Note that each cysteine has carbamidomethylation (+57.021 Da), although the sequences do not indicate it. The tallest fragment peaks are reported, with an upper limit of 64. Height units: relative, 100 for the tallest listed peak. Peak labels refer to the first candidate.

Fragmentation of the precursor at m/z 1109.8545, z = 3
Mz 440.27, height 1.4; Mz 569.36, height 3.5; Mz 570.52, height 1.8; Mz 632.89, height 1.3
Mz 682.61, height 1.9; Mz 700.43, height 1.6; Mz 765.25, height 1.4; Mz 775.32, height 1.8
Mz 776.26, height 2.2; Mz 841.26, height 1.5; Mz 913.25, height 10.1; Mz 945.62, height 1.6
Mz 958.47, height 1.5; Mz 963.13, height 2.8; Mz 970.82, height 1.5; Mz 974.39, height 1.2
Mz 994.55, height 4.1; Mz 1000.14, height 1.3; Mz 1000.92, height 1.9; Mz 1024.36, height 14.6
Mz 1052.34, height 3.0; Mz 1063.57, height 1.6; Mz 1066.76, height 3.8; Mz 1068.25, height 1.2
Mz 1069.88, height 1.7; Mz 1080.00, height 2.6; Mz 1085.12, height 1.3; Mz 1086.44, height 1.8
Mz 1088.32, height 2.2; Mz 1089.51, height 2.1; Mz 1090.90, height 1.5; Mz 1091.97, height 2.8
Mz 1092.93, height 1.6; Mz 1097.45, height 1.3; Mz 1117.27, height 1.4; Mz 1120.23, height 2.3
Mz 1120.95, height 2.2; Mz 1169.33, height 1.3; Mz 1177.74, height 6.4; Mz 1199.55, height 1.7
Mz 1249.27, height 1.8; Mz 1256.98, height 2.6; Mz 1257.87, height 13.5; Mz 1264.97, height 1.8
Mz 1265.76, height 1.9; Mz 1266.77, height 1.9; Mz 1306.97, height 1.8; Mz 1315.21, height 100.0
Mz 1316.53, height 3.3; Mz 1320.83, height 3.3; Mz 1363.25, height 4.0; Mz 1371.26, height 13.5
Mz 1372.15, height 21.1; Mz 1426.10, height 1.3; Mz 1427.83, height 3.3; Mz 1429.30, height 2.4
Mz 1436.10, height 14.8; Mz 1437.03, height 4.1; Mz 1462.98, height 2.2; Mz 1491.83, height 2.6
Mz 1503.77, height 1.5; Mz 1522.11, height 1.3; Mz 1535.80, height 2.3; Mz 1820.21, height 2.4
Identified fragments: {"913.25": "y16++", "1120.23": "y20++", "1256.98": "y22++ +CN", "1371.26": "y24++ +ID", "1436.10": "y25++ +E", "569.36": "b5-H2O+", "1316.53": "b11-NH3+", "570.52": "b5-H2O+ isotope"}
Possible peptides: {"EEAQEIDCNDEAVFQAVDFSLKQFNPGVK": "fairly high"}
Mods: only the fixed ones
Molecular formula: C145H219N37O51S
Calculated mass: 3326.5401 Da
Precursor mass error: +0.5 ppm
Matched intensity: 17%
Backbone bonds with an ion: 5 of 28
Neutral mass: 3326.542 Da
Stretches of unproven order: E1-Q4, I6-D7, C8-N9, D10-V13, F14-K29

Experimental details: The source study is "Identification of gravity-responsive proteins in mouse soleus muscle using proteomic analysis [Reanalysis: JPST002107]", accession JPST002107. The specimen is from Mus musculus. Enzymatic digestion was performed using trypsin. Data were collected on LTQ Orbitrap Elite. Expect fragment mass errors of up to 0.5 m/z.